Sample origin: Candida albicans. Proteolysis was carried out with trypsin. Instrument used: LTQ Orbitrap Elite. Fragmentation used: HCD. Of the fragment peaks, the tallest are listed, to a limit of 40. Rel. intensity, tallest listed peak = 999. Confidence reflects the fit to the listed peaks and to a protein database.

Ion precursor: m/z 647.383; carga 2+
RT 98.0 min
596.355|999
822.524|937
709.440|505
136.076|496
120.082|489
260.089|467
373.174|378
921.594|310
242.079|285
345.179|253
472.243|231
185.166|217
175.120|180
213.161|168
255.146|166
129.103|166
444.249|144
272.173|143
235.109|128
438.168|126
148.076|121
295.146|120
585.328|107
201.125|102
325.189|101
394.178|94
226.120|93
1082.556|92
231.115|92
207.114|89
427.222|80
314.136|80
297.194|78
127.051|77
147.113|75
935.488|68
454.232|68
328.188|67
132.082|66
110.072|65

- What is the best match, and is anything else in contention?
  GSDLVIIPAGVPR, high

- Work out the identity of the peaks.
  y1 175.120; y2 272.173; y6 596.355; y7 709.440; y8 822.524; y9 921.594; b3 260.089; b4 373.174; b5 472.243; b6 585.328; y2-NH3 255.146; b2-H2O 127.051; b3-H2O 242.079; b5-H2O 454.232; a4 345.179; a5 444.249; internal LV-CO 185.166; internal LV 213.161; internal PAG 226.120; internal PAGV 325.189; internal DLV 328.188

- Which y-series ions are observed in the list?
  y1, y2, y6, y7, y8 and y9.

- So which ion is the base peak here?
  That's y6 at m/z 596.355, in other words the last 6 residues (PAGVPR), charge 1+.

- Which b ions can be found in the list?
  b3, b4, b5 and b6.